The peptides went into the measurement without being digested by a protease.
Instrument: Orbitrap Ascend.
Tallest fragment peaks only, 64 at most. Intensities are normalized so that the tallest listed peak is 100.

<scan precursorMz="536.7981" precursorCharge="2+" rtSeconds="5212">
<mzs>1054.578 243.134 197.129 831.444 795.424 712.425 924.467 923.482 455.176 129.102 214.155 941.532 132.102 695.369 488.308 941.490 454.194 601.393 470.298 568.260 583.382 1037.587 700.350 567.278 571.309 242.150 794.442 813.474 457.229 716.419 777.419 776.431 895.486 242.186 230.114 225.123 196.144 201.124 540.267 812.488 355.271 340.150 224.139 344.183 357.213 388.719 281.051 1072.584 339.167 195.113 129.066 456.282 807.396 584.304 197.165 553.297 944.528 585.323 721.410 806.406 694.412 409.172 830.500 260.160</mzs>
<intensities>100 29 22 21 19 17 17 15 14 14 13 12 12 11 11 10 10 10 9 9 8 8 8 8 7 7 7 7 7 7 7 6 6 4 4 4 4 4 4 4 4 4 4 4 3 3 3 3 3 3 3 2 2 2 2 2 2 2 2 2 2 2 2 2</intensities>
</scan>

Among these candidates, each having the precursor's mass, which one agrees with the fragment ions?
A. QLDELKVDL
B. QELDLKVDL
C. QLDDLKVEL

C, sequence QLDDLKVEL. In terms of matched b and y ions, the counts are 6 for A, 3 for B and 8 for C.

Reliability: 0.99
Marked peaks: 132.102 [y1+], 214.155 [a2+], 224.139 [b2-H2O+], 225.123 [b2-NH3+], 242.150 [b2+], 243.134 [y2-H2O+], 339.167 [b3-H2O+], 340.150 [b3-NH3+], 357.213 [internal DLK], 454.194 [b4-H2O+], 455.176 [b4-NH3+], 456.282 [internal DLKV], 457.229 [internal LDDL], 470.298 [y4-H2O+], 488.308 [y4+], 567.278 [b5-H2O+], 568.260 [b5-NH3+], 583.382 [y5-H2O+], 601.393 [y5+], 695.369 [b6-H2O+], 716.419 [y6+], 794.442 [b7-H2O+], 795.424 [b7-NH3+], 831.444 [y7+], 923.482 [b8-H2O+], 924.467 [b8-NH3+], 941.490 [b8+], 944.528 [y8+], 1072.584 [parent+]
Looks chimeric with: KILDLETQL [z=2] - 242.186 [b2+], 260.160 [y2+], 355.271 [b3+], 712.425 [b6+], 813.474 [b7+], 941.532 [b8+]